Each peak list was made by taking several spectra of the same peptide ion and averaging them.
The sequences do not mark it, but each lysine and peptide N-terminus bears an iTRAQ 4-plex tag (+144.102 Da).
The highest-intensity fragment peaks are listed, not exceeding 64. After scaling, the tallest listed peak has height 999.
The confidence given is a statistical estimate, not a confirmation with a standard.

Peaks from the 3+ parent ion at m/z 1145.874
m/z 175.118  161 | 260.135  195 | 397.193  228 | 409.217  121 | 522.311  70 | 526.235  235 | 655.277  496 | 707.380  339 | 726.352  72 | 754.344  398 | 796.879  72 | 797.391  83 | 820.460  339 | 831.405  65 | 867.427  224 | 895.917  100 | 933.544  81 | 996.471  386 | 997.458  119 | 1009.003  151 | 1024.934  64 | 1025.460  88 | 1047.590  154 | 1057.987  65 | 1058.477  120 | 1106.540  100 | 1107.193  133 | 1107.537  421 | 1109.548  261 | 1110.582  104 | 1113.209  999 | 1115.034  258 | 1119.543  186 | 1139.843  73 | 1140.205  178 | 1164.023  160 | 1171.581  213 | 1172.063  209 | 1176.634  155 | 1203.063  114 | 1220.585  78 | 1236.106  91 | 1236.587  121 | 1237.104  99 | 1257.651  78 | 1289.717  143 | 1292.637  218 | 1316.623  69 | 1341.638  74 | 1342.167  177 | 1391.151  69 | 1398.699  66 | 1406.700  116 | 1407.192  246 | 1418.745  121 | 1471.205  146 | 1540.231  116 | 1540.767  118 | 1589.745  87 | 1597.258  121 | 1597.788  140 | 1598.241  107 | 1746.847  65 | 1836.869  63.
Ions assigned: 175.12 [y1] | 409.22 [y3] | 707.38 [y6] | 820.46 [y7] | 933.54 [y8] | 1047.59 [y9] | 1176.63 [y10] | 1289.72 [y11] | 1418.75 [y12] | 1057.99 [y17^2+] | 1164.02 [y19^2+] | 1341.64 [y22^2+] | 1391.15 [y23^2+] | 260.14 [b1] | 397.19 [b2] | 526.24 [b3] | 655.28 [b4] | 754.34 [b5] | 867.43 [b6] | 996.47 [b7] | 1109.55 [b8] | 796.88 [b12^2+] | 1009.00 [y17-H3PO4^2+] | 1115.03 [y19-H3PO4^2+] | 1171.58 [y20-H3PO4^2+] | 1236.11 [y21-H3PO4^2+] | 1292.64 [y22-H3PO4^2+] | 1342.17 [y23-H3PO4^2+] | 1406.70 [y24-H3PO4^2+] | 1471.21 [y25-H3PO4^2+] | 895.92 [b14-H3PO4^2+] | 726.35 [a5] | 1113.21 [p-H3PO4^3+] | 1140.21 [p-NH3^3+] | 797.39 [b12^2+ iso1] | 997.46 [b7 iso1] | 1058.48 [y17^2+ iso1] | 1172.06 [y20-H3PO4^2+ iso1] | 1407.19 [y24-H3PO4^2+ iso1]
Call: DHEEVLEIPDRDS[Phospho]EEELENIIGQIAYR (confidence 0.99)
Chemical formula: C141[13C]3H228N38[15N]O56P | Bonds covered: 19 of 26 | Taxon: Mus musculus | Residues the ladder does not order: P9-D10, R11-D12, S13-E15, G22-I24, A25-Y26

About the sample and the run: Biological source: Mus musculus. Fragmentation was carried out by HCD.